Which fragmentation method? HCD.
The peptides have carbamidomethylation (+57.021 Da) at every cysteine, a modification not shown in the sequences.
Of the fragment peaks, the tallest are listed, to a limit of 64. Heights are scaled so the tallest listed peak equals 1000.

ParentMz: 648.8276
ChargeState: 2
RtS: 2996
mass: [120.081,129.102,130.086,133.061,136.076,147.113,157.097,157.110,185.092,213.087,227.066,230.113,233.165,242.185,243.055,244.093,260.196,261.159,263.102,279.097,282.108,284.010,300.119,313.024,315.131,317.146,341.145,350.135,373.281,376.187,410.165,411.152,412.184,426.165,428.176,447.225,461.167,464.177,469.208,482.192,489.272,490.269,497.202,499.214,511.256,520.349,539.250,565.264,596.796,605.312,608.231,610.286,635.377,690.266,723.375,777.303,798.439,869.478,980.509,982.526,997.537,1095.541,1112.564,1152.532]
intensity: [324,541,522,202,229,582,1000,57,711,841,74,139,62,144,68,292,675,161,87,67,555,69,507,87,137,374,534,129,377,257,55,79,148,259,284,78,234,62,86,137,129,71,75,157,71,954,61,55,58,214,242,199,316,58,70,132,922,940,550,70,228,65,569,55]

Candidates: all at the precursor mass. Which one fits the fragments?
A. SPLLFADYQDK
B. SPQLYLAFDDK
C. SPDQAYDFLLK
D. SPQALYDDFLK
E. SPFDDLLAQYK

Answer: C, SPDQAYDFLLK. How many b and y ions match? 4 for A, 4 for B, 15 for C, 5 for D and 4 for E.

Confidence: 0.99
Identified fragments: 120.081 immonium F, 129.102 y1-H2O, 130.086 y1-NH3, 136.076 immonium Y, 147.113 y1, 157.097 a2, 185.092 b2, 213.087 PD internal, 233.165 FL-CO internal, 242.185 y2-H2O, 244.093 DQ internal, 260.196 y2, 261.159 FL internal, 263.102 DF internal, 279.097 YD internal, 282.108 b3-H2O, 300.119 b3, 315.131 DQA internal, 341.145 PDQ internal, 350.135 AYD internal, 373.281 y3, 376.187 DFL internal, 410.165 b4-H2O, 411.152 b4-NH3, 412.184 PDQA internal, 426.165 YDF internal, 428.176 b4, 482.192 b5-NH3, 489.272 DFLL internal, 490.269 y8-H2O++, 497.202 AYDF internal, 499.214 b5, 520.349 y4, 539.250 YDFL internal, 596.796 y10-NH3++, 605.312 y10++, 635.377 y5, 777.303 b7, 798.439 y6, 869.478 y7, 980.509 y8-NH3, 997.537 y8, 1095.541 y9-NH3, 1112.564 y9